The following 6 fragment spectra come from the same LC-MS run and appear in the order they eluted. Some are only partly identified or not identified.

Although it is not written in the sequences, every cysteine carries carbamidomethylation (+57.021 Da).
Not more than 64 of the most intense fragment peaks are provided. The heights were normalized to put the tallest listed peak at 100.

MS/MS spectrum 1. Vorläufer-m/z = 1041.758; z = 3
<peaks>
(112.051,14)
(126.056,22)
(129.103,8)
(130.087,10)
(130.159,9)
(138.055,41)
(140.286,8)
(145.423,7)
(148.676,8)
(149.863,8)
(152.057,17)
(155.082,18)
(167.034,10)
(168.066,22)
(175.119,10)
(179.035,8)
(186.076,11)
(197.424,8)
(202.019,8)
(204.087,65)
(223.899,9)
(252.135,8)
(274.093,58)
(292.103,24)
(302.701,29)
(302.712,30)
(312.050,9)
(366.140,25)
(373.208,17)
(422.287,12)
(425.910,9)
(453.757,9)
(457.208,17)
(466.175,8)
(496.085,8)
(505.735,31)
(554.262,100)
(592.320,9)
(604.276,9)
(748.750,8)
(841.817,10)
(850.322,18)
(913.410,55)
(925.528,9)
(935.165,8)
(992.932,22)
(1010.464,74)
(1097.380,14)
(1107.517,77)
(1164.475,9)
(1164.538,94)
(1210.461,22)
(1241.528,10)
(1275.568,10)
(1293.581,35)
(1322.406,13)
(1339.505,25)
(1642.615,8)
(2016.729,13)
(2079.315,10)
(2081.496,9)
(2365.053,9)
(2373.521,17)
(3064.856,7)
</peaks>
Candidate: S[Phospho]TSVDHSSTDLESTDGMEGPPPPDACPEK - 40% / STS[Phospho]VDHSSTDLESTDGMEGPPPPDACPEK - 15% / ST[Phospho]SVDHSSTDLESTDGMEGPPPPDACPEK - 10% / STSVDHS[Phospho]STDLESTDGMEGPPPPDACPEK - 10%
Localization is not certain.
Measured neutral mass: 3122.252 Da
Identified fragments, taking the likeliest candidate:
- y10^2, 554.26
- y11, 1164.54
- y10, 1107.52
- y9, 1010.46
- y8, 913.41
- y12, 1293.58
- y9^2, 505.74
- b12, 1339.51
- b11, 1210.46
- b16^2, 850.32
- internal GP, 155.08
- y3, 373.21
- y8^2, 457.21
- b10, 1097.38
- b19, 2016.73
- y12-18, 1275.57
- y1-17, 130.09
- b12-98, 1241.53
- y5, 604.28
- y1-18, 129.10
- internal GPP, 252.14
- b15, 1642.62

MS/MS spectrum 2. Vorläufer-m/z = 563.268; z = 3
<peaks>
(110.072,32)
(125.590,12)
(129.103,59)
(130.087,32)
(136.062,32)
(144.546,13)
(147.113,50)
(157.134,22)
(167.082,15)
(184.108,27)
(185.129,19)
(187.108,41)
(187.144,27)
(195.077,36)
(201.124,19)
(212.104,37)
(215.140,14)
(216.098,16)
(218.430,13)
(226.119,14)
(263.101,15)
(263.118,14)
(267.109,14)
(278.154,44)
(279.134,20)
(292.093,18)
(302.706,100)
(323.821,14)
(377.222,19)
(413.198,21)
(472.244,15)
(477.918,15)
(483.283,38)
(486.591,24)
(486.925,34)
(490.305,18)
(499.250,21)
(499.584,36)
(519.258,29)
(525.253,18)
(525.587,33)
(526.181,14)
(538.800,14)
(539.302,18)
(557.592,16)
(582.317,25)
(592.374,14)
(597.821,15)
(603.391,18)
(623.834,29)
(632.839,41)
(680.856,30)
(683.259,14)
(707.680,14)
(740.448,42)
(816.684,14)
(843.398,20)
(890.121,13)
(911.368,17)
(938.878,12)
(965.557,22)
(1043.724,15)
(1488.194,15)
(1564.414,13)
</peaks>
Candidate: NPNTS[Phospho]EPQHLLVMK - 95%
Modifications: phosphorylation on S5; Molecular formula: C69H115N20O25PS; Theoretical neutral mass: 1686.7801 Da; Measured neutral mass: 1686.782 Da; Residues whose order the peaks leave open: N3-E6, P7-Q8
Identified fragments:
- y1-18, 129.10
- y1, 147.11
- y2, 278.15
- y6, 740.45
- y11-98^2, 632.84
- y8^2, 483.28
- b2, 212.10
- b2-17, 195.08
- y13^3 isotope, 525.59
- y1-17, 130.09
- imm. H, 110.07
- a2, 184.11
- y10-98^2, 582.32
- y8, 965.56
- y3, 377.22
- y13^3, 525.25
- y9-18^2 isotope, 539.30
- y5, 603.39
- y4, 490.31
- prec-17^3, 557.59
- y9-18^2, 538.80

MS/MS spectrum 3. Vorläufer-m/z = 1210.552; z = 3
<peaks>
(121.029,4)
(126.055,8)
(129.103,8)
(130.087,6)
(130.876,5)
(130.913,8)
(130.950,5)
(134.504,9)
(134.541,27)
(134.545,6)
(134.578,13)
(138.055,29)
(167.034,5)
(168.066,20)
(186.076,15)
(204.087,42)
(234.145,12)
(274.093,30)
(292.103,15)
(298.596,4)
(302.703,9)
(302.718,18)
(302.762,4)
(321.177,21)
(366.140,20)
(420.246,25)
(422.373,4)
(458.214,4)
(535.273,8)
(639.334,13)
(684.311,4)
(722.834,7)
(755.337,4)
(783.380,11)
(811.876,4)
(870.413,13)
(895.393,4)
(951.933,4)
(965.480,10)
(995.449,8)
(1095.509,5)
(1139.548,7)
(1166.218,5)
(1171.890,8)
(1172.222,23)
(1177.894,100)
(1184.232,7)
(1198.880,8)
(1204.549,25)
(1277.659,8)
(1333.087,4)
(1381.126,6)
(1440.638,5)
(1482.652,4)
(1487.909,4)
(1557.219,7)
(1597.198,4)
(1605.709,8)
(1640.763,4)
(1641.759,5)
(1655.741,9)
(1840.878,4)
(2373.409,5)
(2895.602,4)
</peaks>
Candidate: DRWPEVSPEDTQSLSLSEES[Phospho]PSKETSLDVSSK - 90%
Modifications: phosphorylation on S20; Molecular formula: C149H238N39O64P; Theoretical neutral mass: 3628.6305 Da; Measured neutral mass: 3628.634 Da; Residues whose order the peaks leave open: D1-W3, P4-E5, P8-Q12, S13-L14, S17-E19, P21-K23, E24-L27, S31-K32
Identified fragments:
- prec-98^3, 1177.89
- prec-18^3, 1204.55
- y4, 420.25
- y3, 321.18
- b7, 870.41
- y12^2, 639.33
- y2, 234.15
- b6, 783.38
- y9, 965.48
- b28^2, 1605.71
- y5, 535.27
- y18^2, 995.45
- y1-18, 129.10
- y12, 1277.66
- y13^2, 722.83
- y1-17, 130.09
- y20^2, 1095.51
- b14 isotope, 1641.76
- b12, 1440.64
- b14, 1640.76
- b26-18^2, 1482.65
- b16, 1840.88
- y16^2, 895.39
- b28-17^2, 1597.20
- b14-18^2, 811.88
- b5, 684.31
- b23^2, 1333.09
- b3, 458.21
- b13-18^2, 755.34
- y17^2, 951.93

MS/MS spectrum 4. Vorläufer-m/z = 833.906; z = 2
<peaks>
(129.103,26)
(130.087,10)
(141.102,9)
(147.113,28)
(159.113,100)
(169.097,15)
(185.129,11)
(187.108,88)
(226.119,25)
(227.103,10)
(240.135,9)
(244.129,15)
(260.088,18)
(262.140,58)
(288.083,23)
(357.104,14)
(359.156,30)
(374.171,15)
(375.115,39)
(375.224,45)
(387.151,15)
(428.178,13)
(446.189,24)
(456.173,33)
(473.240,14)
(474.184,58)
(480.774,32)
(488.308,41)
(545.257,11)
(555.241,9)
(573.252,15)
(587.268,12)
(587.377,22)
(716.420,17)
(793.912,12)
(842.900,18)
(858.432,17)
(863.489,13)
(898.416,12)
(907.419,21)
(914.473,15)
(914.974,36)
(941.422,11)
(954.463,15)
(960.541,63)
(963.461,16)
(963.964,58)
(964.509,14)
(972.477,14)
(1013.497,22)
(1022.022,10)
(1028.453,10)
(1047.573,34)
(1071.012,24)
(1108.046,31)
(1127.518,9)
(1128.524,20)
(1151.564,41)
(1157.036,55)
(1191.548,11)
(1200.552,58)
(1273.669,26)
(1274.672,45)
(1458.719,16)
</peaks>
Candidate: LAVEALS[Phospho]SLDGDLAGR - 40% / LAVEALSS[Phospho]LDGDLAGR - 20% / RAEYSPCRGNTLSR - 5%
Measured neutral mass: 1665.797 Da
Identified fragments, taking the likeliest candidate:
- y10-98, 972.48
- b2, 185.13

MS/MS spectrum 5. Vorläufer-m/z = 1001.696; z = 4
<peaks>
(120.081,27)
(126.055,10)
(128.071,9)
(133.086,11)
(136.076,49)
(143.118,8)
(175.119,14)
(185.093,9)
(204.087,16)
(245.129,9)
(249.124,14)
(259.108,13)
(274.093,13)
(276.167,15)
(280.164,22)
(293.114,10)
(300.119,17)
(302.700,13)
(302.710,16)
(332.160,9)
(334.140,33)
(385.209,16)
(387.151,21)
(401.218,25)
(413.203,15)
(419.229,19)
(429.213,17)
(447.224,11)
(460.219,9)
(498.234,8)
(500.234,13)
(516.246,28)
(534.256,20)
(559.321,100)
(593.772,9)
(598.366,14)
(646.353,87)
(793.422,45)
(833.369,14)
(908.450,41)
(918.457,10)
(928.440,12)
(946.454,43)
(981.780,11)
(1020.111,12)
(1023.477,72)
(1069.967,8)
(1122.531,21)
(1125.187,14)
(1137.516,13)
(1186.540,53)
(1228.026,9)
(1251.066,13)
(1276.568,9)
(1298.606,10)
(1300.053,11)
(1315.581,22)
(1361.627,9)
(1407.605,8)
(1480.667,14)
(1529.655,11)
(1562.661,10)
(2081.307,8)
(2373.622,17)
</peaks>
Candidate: EFGISPSDIPFSQGSGSRPDLS[Phospho]PSYEYDDFSPSVTR - 70% / EFGISPSDIPFSQGSGS[Phospho]RPDLSPSYEYDDFSPSVTR - 20% / EFGISPSDIPFSQGSGSRPDLSPS[Phospho]YEYDDFSPSVTR - 5%
Localization is not certain.
Measured neutral mass: 4002.755 Da
Identified fragments, taking the likeliest candidate:
- y5, 559.32
- y6, 646.35
- y9, 1023.48
- y10, 1186.54
- imm. Y, 136.08
- y7, 793.42
- b9, 946.45
- y8, 908.45
- b3, 334.14
- b5-18, 516.25
- imm. F, 120.08
- y5^2, 280.16
- y11, 1315.58
- b22-98^2, 1122.53
- internal SPSD, 387.15
- b5, 534.26
- a4, 419.23
- internal PSD, 300.12
- b4-18, 429.21
- internal ISPS, 385.21
- y2, 276.17
- internal PSDI, 413.20
- y27-98^2, 1480.67
- y1, 175.12
- b8, 833.37
- a2, 249.12
- b2-18, 259.11
- y23-98^2, 1251.07
- y27^3, 1020.11
- b9-18, 928.44
- b4, 447.22
- y27^2, 1529.66
- y23^2, 1300.05
- a9, 918.46
- internal YE, 293.11
- y21^2, 1228.03
- internal PFSQ, 460.22
- internal SP, 185.09
- internal PFS, 332.16
- internal PF, 245.13
- y10^2, 593.77
- y25^2, 1407.61

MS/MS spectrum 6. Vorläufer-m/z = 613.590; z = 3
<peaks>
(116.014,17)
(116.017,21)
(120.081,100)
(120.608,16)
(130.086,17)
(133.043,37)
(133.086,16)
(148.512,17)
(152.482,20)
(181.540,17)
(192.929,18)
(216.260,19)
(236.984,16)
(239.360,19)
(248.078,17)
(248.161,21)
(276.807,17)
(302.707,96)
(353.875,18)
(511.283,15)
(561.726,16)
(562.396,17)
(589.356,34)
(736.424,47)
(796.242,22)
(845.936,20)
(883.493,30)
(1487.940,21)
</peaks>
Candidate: APS[Phospho]SDEECFFDLLTK - 50% / APSS[Phospho]DEECFFDLLTK - 40%
Localization is not certain.
Measured neutral mass: 1837.748 Da
Identified fragments, taking the likeliest candidate:
- imm. F, 120.08
- y6, 736.42
- imm. C(cam), 133.04
- y5, 589.36
- y7, 883.49
- b7, 796.24
- y2, 248.16
- y1-17, 130.09

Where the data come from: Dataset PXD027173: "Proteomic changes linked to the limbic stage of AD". The biological source of the sample is Homo sapiens. Experimental condition: material: brain tissue, hippocampal formation; clinical group: Alzheimer's disease (Braak stage III-IV); extract: Fe(III)-IMAC phosphopeptide enrichment. Proteins were digested with trypsin. MS2 spectra: HCD, acquired on Q Exactive HF.